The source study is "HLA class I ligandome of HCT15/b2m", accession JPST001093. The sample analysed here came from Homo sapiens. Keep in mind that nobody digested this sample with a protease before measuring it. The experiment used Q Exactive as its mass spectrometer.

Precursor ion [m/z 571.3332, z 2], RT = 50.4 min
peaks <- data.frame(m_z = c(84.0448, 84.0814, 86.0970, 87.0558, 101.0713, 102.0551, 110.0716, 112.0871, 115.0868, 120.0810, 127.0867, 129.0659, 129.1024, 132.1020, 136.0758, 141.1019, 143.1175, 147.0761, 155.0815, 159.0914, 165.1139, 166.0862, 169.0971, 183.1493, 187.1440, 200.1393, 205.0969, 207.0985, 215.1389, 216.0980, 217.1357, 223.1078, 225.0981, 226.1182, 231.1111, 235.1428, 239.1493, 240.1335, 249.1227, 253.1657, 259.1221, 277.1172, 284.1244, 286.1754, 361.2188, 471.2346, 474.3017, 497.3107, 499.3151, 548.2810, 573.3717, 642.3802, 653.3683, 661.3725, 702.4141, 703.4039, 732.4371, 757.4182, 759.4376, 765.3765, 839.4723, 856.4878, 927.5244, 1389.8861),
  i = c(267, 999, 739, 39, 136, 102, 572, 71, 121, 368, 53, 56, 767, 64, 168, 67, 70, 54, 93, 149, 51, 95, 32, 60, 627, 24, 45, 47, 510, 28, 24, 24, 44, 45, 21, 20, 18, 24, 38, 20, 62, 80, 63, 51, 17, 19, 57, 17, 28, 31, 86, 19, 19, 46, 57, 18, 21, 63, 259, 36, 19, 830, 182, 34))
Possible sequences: {"TLAPGEVLRSV": "confident, 99%"}
Modifications: none
Formula: C50H88N14O16
Theoretical neutral mass: 1140.6503 Da
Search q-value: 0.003
Protein: Lethal(2) giant larvae protein homolog 1 (LLGL1, Q15334)
Position in protein: 175-185
Species: Homo sapiens
Neutral mass: 1140.652 Da
Assigned peaks:
* 84.04 = immonium E-H2O
* 86.10 = immonium L/I
* 102.06 = immonium E
* 112.09 = immonium R-NH3
* 187.14 = a2
* 215.14 = b2
* 226.12 = int APG
* 284.12 = int PGE
* 286.18 = b3
* 361.22 = y3
* 474.30 = y4
* 573.37 = y5
* 702.41 = y6
* 759.44 = y7
* 856.49 = y8
* 927.52 = y9